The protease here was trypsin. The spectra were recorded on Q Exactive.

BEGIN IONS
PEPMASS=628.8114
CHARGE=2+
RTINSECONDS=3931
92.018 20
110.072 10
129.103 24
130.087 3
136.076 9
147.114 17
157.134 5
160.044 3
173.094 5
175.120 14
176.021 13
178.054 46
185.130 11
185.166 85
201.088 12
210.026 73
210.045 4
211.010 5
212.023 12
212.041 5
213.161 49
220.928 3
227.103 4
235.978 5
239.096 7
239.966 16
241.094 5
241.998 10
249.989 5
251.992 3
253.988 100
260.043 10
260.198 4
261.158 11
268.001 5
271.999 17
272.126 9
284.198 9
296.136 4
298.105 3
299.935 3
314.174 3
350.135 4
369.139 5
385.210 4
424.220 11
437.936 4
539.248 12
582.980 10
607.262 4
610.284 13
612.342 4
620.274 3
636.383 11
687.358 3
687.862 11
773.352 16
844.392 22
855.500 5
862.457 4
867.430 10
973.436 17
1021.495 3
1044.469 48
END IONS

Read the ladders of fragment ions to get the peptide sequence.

A precursor at m/z 628.8114 with charge 2+ means a neutral mass of 1255.608 Da.

y ladder, starting at 19.018 for water plus a proton, read from the C-terminus:
y1 147.114: +128.096 = K
y2 261.158: +114.044 = N
y3 424.220: +163.062 = Y
y4 539.248: +115.028 = D
y5 610.284: +71.036 = A
y6 773.352: +163.068 = Y
y7 844.392: +71.040 = A
y8 973.436: +129.044 = E
y9 1044.469: +71.033 = A
The gap from the last y ion to the whole peptide (MH+) is 212.15, which corresponds to possibly L/I + V

b series (read from the N-terminus; start 1.007, a proton):
b2 213.161: +212.154 = possibly L/I + V
b3 284.198: +71.037 = A

So far the sequence reads <212.154>AEAYADYNK, with masses in place of the unread parts.

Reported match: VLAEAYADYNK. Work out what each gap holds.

The gap of 212.154 is VL, calculated 212.152.
The peptide's calculated mass is 1255.608 Da.

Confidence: near certain
Peak labels: y1 147.114 | y2 261.158 | y3 424.220 | y4 539.248 | y5 610.284 | y6 773.352 | y7 844.392 | y8 973.436 | y9 1044.469 | b2 213.161 | b3 284.198 | y1-H2O 129.103 | y1-NH3 130.087 | a2 185.166 | int. AEA 272.126 | int. LAE 314.174 | int. YAD 350.135 | int. LAEA 385.210 | immonium Y 136.076